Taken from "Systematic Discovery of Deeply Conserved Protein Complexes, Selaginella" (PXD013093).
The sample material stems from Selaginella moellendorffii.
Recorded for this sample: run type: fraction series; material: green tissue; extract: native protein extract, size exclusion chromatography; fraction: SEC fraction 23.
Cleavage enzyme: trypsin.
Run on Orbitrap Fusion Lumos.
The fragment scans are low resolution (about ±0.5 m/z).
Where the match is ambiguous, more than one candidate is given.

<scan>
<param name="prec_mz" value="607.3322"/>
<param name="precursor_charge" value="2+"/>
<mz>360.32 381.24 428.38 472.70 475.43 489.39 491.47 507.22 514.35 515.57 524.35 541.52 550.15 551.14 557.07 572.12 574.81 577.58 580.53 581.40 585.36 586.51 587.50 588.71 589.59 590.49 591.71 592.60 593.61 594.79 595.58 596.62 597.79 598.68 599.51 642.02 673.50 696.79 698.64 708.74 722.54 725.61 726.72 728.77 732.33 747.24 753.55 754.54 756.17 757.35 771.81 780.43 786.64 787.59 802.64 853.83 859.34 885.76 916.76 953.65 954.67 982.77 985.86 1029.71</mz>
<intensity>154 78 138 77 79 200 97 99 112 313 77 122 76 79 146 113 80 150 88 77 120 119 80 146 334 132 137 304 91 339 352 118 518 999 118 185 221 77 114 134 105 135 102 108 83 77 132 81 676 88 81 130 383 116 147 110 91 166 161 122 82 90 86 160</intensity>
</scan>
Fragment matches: 360.32 (y(3)) | 489.39 (y(4)) | 515.57 (y(9)++) | 524.35 (b(5)-NH3) | 541.52 (b(5)) | 572.12 (y(10)++) | 598.68 (parent-H2O++) | 673.50 (y(6)) | 725.61 (b(7)) | 802.64 (y(7)) | 982.77 (b(9)) | 1029.71 (y(9))
Rank 1: AILNEALEQGR, firm
Chemical formula: C51H88N16O18
Mass error: +3.0 ppm
Intensity explained: 26%
Bond coverage: 7 of 10
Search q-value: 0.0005
Species: Selaginella moellendorffii
Precursor neutral mass: 1212.650 Da
Stretches of unproven order: L3-N4, A6-L7, G10-R11